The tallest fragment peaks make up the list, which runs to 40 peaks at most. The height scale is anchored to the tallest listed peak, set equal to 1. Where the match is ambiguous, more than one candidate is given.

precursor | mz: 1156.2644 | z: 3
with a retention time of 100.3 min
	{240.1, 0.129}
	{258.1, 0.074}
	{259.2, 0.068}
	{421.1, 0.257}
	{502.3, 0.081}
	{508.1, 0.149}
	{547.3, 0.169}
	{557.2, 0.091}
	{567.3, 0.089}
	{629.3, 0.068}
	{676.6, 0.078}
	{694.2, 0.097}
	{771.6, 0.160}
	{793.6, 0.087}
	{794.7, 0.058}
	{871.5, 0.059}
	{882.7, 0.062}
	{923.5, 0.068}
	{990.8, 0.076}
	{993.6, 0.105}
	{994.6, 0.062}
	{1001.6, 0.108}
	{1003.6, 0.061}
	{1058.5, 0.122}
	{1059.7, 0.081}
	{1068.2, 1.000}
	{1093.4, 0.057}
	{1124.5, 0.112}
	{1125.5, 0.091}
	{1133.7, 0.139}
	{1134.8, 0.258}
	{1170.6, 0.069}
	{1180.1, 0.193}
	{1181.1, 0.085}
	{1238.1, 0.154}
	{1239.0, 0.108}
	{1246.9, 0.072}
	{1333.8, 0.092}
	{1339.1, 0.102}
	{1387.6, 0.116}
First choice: (carb)-TLYSGEVEAVQLPGSEGEMTVLPGHAPVLTTLK
Estimated confidence: 40%
Close rivals: anything else (60%)
Neutral mass: 3465.771 Da
What each peak is: 240.1 (b2-H2O) | 258.1 (b2) | 421.1 (b3) | 508.1 (b4) | 547.3 (b5-H2O) | 567.3 (y11++) | 694.2 (b6) | 771.6 (y7) | 793.6 (b7) | 882.7 (y17++) | 990.8 (y19++) | 993.6 (b9) | 994.6 (b9 isotope) | 1124.5 (y22++) | 1133.7 (y11) | 1238.1 (y24++) | 1246.9 (y12) | 1333.8 (b12) | 1387.6 (y27++)

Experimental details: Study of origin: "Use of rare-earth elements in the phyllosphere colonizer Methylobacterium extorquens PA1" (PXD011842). Sampled organism(s): Methylorubrum extorquens PA1. Recorded for this sample: strain: PA1; material: bacterial cells. The sample was digested using trypsin. Instrument: Orbitrap Fusion; fragmentation: HCD. Fragment m/z values are accurate only to about 0.5.